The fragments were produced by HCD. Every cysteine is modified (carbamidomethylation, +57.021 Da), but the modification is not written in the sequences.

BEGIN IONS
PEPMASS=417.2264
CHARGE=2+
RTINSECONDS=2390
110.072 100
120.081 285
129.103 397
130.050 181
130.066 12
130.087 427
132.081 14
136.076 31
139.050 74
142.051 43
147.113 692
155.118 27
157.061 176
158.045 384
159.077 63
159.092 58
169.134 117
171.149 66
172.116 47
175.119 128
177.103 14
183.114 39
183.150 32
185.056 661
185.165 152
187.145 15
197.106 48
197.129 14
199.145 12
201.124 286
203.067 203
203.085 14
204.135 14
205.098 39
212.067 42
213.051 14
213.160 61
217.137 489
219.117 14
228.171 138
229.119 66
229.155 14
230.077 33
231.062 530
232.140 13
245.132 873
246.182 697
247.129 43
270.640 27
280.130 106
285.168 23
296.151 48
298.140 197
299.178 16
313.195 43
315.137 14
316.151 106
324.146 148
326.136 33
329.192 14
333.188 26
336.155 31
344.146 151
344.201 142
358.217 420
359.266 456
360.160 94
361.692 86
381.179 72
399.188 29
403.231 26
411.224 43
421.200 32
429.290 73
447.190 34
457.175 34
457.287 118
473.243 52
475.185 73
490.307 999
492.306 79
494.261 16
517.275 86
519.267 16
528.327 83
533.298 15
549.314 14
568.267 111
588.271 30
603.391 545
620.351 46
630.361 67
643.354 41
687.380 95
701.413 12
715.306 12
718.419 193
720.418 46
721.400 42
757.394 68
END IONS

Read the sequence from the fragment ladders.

A precursor at m/z 417.2264 with charge 2+ means a neutral mass of 832.438 Da.

Beginning at water plus a proton (19.018), read the y ions from the C-terminus:
y1 147.113: +128.095 = K
y2 246.182: +99.069 = V
y3 359.266: +113.084 = L/I
y4 490.307: +131.041 = M
y5 603.391: +113.084 = L/I
y6 718.419: +115.028 = D
Spacing between the final y ion and MH+: 115.03 = tentatively D

We read the b series from the N-terminus, starting from a proton (1.007):
b2 231.062: +230.055 = tentatively D + D
b3 344.146: +113.084 = L/I
b4 475.185: +131.039 = M
b5 588.271: +113.086 = L/I
Gap from the last b ion to MH+ - H2O: 227.16 = perhaps K + V (order unknown)

Sequence with mass gaps: [115.03]DLMLVK. I and L are not distinguished.

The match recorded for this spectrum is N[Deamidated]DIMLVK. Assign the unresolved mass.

Gap 115.03 -> N[Deamidated] (115.027)
Peptide mass: 832.436 Da (calculated).

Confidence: 0.98
Explained peaks: 490.307 -> y4, 246.182 -> y2, 147.113 -> y1, 603.391 -> y5, 231.062 -> b2, 359.266 -> y3, 130.087 -> y1-NH3, 358.217 -> internal IML, 129.103 -> y1-H2O, 203.067 -> a2, 718.419 -> y6, 344.146 -> b3, 344.201 -> internal MLV, 228.171 -> y2-H2O, 457.287 -> internal IMLV, 316.151 -> a3, 360.160 -> internal DIM, 475.185 -> b4, 473.243 -> internal DIML, 457.175 -> b4-H2O, 447.190 -> a4, 326.136 -> b3-H2O, 588.271 -> b5, 229.155 -> y2-NH3, 213.051 -> b2-H2O